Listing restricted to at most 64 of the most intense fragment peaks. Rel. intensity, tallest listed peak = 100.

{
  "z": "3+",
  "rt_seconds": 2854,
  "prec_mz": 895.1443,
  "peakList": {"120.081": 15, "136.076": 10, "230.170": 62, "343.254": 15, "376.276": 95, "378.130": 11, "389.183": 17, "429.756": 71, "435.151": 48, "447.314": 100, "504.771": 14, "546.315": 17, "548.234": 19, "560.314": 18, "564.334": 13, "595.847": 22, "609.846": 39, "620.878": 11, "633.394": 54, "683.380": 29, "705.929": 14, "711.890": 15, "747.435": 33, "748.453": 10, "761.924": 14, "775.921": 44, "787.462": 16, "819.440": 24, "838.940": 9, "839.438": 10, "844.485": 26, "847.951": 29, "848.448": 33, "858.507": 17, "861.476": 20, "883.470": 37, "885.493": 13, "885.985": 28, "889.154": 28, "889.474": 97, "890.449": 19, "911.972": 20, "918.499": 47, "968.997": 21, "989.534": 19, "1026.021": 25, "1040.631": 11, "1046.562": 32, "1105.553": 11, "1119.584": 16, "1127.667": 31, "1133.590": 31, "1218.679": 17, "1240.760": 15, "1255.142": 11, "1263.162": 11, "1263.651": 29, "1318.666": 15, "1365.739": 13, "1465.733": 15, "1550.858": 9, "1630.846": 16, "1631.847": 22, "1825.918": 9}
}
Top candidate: [TMT6plex]-IFRPDNFVFGQSGAGNNWAK[TMT6plex]
Certainty: 99%
Lower-ranked matches: none in contention
Modifications: a TMT 6/10/11-plex tag on the N-terminus and a TMT 6/10/11-plex tag on K20 | Theoretical neutral mass: 2682.4072 Da | Intensity explained: 68% | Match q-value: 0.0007 | Precursor neutral mass: 2682.411 Da | Specificity: one end was not made by the enzyme
Labelled peaks: y2 = 447.314; parent-NH3+++ = 889.474; y1 = 376.276; b5++ = 429.756; whole tag = 230.170; y3 = 633.394; y6 = 918.499; b11++ = 775.921; b8++ = 609.846; b14++ = 883.470; b13++ M+1 = 848.448; y4 = 747.435; y8 = 1046.562; y9 = 1133.590; b13++ = 847.951; b9++ = 683.380; b17++ = 1026.021; b12++ = 819.440; b16++ = 968.997; y5 = 861.476; b15++ = 911.972; y7 = 989.534; b7++ = 560.314; b8 = 1218.679; b5 = 858.507; y12 = 1465.733; immonium F = 120.081; b1 = 343.254; y11 = 1318.666; b10++ = 711.890; b9 = 1365.739; b13-NH3++ = 839.438; y15 = 1825.918; b13-H2O++ = 838.940

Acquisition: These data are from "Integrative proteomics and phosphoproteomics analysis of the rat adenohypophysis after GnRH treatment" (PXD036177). Sample from Rattus norvegicus. Sample details: material: adenohypophysis; multiplexed conditions: negative control and GnRH (gonadorelin) treated. For digestion, trypsin was used. Acquisition details: instrument Q Exactive HF, fragmentation HCD.